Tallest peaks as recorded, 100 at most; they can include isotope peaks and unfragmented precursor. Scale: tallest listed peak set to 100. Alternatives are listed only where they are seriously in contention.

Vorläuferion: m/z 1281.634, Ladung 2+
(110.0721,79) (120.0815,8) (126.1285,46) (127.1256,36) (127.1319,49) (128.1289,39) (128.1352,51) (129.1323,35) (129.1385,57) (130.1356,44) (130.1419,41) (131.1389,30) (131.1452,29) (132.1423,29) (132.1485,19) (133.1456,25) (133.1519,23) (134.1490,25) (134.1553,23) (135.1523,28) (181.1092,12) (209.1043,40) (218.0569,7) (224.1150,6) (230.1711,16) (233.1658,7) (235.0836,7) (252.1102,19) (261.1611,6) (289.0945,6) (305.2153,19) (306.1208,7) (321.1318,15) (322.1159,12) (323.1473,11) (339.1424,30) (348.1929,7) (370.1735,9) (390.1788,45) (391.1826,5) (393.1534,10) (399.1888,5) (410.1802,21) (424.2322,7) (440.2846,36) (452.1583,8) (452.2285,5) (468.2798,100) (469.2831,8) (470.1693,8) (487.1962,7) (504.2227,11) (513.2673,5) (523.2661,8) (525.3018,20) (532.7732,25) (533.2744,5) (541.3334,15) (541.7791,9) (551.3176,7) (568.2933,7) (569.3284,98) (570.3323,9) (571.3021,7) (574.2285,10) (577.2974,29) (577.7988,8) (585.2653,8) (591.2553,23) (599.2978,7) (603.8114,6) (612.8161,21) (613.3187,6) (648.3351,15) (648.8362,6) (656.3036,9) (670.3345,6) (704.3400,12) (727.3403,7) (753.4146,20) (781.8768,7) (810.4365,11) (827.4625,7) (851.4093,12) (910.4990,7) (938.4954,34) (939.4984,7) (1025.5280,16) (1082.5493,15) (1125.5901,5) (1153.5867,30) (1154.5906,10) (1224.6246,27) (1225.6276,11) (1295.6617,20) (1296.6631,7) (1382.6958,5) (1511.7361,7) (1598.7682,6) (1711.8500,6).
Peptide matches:
#1 [TMTpro]-YTPSGQSGAAASESLFISNHAY: 0.99
PTMs: a TMTpro tag on the N-terminus | Formula: C107[13C]7H169N27[15N]2O38 | Calculated monoisotopic mass: 2561.2359 Da | Explained intensity: 83% | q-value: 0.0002 | Source protein: Fructose-bisphosphate aldolase A (Aldoa, P05064) | Protein's organism: Mus musculus | Precursor neutral mass: 2561.253 Da | Order not fixed by the main ion series: P3-S4, H20-Y22
Marked peaks: 110.0721 (H immonium); 120.0815 (F immonium); 126.1285 (reporter ion); 127.1256 (reporter ion); 127.1319 (reporter ion); 128.1289 (reporter ion); 128.1352 (reporter ion); 129.1323 (reporter ion); 129.1385 (reporter ion); 130.1356 (reporter ion); 130.1419 (reporter ion); 131.1389 (reporter ion); 131.1452 (reporter ion); 132.1423 (reporter ion); 132.1485 (reporter ion); 133.1456 (reporter ion); 133.1519 (reporter ion); 134.1490 (reporter ion); 134.1553 (reporter ion); 135.1523 (reporter ion); 181.1092 (int HA-CO); 209.1043 (int HA); 224.1150 (int NH-CO); 233.1658 (int LF-CO); 252.1102 (int NH); 261.1611 (int LF); 305.2153 (cleaved tag); 321.1318 (int SNH-H2O); 323.1473 (int NHA); 339.1424 (int SNH); 348.1929 (int SLF); 370.1735 (int PSGQ); 390.1788 (y3); 391.1826 (y3 iso1); 410.1802 (int SNHA); 440.2846 (a1); 452.2285 (int ISNH); 468.2798 (b1); 469.2831 (b1 iso1); 487.1962 (y4-NH3); 504.2227 (y4); 541.3334 (a2); 551.3176 (b2-H2O); 569.3284 (b2); 570.3323 (b2 iso1); 574.2285 (y5-NH3); 591.2553 (y5); 704.3400 (y6); 753.4146 (b4); 810.4365 (b5); 851.4093 (y7); 910.4990 (a6); 938.4954 (b6); 939.4984 (b6 iso1); 1025.5280 (b7); 1082.5493 (b8); 1125.5901 (a9); 1153.5867 (b9); 1154.5906 (b9 iso1); 1224.6246 (b10); 1225.6276 (b10 iso1); 1295.6617 (b11); 1296.6631 (b11 iso1); 1382.6958 (b12); 1511.7361 (b13); 1598.7682 (b14); 1711.8500 (b15)

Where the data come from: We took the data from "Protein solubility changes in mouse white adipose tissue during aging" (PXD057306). The biological material was derived from Mus musculus. The study examines how protein solubility (the insoluble proteome) changes in mouse white adipose tissue with aging. Soluble and insoluble tissue fractions were labeled with 18-plex TMT, pooled into one mix, and analyzed as a series of basic pH reverse phase fractions. Sample details: run type: fraction series; material: white adipose tissue; fraction: basic pH reverse phase fraction 34. Peptides were produced with trypsin as the protease. Fragmentation: HCD; instrument: Q Exactive HF.